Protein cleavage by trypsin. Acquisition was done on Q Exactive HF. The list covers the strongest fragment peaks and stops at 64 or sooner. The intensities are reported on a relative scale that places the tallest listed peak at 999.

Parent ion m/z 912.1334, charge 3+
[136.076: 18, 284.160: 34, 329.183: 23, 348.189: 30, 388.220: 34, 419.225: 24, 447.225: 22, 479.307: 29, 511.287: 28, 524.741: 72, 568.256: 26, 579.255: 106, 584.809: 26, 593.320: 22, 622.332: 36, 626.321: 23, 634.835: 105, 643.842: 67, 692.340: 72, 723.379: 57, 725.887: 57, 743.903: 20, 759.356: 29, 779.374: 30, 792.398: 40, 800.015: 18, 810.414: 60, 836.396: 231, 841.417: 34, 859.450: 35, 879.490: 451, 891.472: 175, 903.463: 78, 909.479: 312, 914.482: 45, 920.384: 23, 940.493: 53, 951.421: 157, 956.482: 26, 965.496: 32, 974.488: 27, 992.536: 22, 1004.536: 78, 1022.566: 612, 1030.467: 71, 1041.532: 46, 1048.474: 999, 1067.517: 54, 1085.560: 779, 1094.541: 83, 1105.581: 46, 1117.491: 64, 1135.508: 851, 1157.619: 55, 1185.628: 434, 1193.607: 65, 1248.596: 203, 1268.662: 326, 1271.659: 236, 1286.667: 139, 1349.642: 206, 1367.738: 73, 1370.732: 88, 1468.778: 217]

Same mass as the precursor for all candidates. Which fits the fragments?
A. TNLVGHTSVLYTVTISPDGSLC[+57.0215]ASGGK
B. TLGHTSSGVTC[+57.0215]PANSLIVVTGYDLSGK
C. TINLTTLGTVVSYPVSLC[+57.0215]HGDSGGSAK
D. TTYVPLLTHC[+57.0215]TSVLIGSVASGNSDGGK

The answer is A.

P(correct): 99%
Identified fragments: 136.08: Y immonium | 329.18: b3+ | 348.19: y4+ | 419.23: y5+ | 524.74: y11++ | 568.26: y12++ | 579.26: y6+ | 584.81: b11-NH3++ | 593.32: b11++ | 622.33: b6+ | 634.84: b12-H2O++ | 643.84: b12++ | 692.34: y7+ | 723.38: b7+ | 743.90: b14++ | 779.37: y8+ | 792.40: b8-H2O+ | 810.41: b8+ | 836.40: y9+ | 891.47: b9-H2O+ | 909.48: b9+ | 951.42: y10+ | 1022.57: b10+ | 1030.47: y11-H2O+ | 1048.47: y11+ | 1117.49: y12-H2O+ | 1135.51: y12+ | 1185.63: b11+ | 1248.60: y13+ | 1268.66: b12-H2O+ | 1286.67: b12+ | 1349.64: y14+ | 1367.74: b13-H2O+ | 1468.78: b14-H2O+